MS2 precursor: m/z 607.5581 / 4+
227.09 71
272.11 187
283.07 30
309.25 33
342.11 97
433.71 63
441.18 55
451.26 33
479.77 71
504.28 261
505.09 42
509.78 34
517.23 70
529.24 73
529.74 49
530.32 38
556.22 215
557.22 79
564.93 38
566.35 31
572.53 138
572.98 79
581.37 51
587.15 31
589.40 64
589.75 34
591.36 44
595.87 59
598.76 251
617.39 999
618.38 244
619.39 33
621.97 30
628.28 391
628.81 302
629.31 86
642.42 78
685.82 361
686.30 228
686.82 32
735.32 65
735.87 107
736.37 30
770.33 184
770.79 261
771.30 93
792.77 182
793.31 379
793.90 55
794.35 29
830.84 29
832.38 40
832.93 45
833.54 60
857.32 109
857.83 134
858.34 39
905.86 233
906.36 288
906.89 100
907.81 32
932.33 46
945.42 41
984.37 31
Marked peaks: {"617.39": "b4", "628.28": "y11++", "793.31": "y14++", "685.82": "y12++", "906.36": "y16++", "504.28": "b3", "618.38": "b4 13C", "272.11": "y2", "857.83": "y15++", "642.42": "y6", "735.32": "y13++", "505.09": "b3 13C"}
Top candidate: [+304.2071]-AAGLPEDVDPYESHGALEPR
Reliability: near certain, 99%
Chemical formula: C100[13C]7H164N26[15N]2O36; Calculated monoisotopic mass: 2426.2039 Da; Bonds covered: 9 of 19; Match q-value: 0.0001; Residues the ladder does not order: A1-G3, P10-H14, G15-E18, P19-R20

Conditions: Sampled organism(s): Streptomyces formicae. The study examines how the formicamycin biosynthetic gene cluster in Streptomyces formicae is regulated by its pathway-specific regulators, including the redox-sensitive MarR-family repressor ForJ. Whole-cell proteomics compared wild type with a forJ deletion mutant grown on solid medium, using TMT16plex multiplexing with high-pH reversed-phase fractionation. Enzyme used for proteolysis: trypsin. Fragmentation by CID; spectra measured on Orbitrap Eclipse. Fragment tolerance: 0.5 m/z.